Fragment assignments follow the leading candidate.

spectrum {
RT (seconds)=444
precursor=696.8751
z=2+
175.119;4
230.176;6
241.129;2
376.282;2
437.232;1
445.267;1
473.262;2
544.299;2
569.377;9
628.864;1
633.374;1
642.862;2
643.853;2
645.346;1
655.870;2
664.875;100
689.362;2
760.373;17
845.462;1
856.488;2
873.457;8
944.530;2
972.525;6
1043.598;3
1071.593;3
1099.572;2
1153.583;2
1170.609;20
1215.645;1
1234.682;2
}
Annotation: 175.119 -> y1, 633.374 -> y5, 473.262 -> b3, 544.299 -> b4, 645.346 -> b5, 760.373 -> b6, 873.457 -> b7, 972.525 -> b8, 1071.593 -> b9, 569.377 -> y5-CH4SO, 856.488 -> y8-CH4SO, 445.267 -> a3, 845.462 -> a7, 944.530 -> a8, 1043.598 -> a9, 664.875 -> prec-CH4SO^2
Peptide call: (tmt)-GGEATDIVVM(ox)R (99%)
Theoretical neutral mass: 1391.7282 Da
Explained intensity: 78%
Bonds covered: 8 of 10
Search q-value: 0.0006
Measured neutral mass: 1391.736 Da
Peptide ends: one end was not made by the enzyme

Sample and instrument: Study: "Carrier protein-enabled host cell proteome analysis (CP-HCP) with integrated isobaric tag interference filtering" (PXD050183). Biological source: Escherichia coli. Proteins were digested with trypsin. These are HCD spectra acquired on Orbitrap Fusion.